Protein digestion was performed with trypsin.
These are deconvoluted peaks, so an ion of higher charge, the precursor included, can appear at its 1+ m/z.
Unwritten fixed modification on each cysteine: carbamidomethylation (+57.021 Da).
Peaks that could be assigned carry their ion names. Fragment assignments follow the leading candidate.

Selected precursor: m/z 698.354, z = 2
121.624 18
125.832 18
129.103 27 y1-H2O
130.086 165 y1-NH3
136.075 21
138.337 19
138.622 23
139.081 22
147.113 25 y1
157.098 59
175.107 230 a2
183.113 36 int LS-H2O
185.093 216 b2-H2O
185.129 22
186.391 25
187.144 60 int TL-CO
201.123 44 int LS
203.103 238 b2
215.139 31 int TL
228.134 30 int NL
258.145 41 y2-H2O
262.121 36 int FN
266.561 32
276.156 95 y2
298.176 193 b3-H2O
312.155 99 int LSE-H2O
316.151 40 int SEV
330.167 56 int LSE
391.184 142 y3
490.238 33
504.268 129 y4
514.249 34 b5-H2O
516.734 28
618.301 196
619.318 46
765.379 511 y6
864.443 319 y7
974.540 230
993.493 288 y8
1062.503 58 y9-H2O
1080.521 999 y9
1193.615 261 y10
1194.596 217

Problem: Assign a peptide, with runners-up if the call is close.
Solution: TTLSEVFNLDEK, almost certain